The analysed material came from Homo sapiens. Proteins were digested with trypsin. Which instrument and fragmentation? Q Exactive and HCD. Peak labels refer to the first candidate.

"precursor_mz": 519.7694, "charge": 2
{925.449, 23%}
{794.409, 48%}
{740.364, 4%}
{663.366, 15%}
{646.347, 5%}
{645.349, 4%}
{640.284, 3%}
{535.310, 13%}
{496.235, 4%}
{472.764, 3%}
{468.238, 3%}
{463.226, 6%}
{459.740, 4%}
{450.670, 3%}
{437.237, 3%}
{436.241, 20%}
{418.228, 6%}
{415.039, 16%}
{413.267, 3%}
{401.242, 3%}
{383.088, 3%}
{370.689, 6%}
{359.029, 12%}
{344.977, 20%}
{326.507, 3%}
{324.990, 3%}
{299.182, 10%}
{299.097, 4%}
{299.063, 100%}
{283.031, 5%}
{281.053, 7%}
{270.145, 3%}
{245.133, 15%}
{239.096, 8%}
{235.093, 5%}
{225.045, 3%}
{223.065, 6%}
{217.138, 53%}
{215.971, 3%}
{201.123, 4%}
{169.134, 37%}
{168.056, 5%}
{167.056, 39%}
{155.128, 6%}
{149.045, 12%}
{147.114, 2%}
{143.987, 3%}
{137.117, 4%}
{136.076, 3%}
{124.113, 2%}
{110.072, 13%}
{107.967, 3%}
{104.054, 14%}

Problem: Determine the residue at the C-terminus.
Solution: The residue is lysine (K).

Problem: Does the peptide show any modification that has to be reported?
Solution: Yes. To report: a heavy SILAC label on K9.

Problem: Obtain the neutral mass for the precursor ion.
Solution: 1037.524 Da; that is (m/z − 1.00728) times 2.

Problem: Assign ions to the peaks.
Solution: {"Imm-M": 104.05, "Imm-H": 110.07, "y1-H2O": 137.12, "y1": 155.13, "a2": 217.14, "b2": 245.13, "y3": 299.18, "b6++": 370.69, "y4-H2O": 418.23, "y4": 436.24, "y8++": 463.23, "int. MQVH": 496.24, "y5": 535.31, "y6-NH3": 646.35, "y6": 663.37, "b6": 740.36, "y7": 794.41, "y8": 925.45}

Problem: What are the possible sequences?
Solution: IMMQVHGSK(+8.01) (high, 99%)

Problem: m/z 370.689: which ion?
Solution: m/z 370.689 is assigned as b6++, that is, the first 6 residues (IMMQVH), charge 2+.

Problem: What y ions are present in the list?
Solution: y1, y3, y4, y5, y6, y7 and y8.

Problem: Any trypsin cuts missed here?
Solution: Zero.

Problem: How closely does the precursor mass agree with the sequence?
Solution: Calculated m/z 519.7694 implies an error of +0.1 ppm.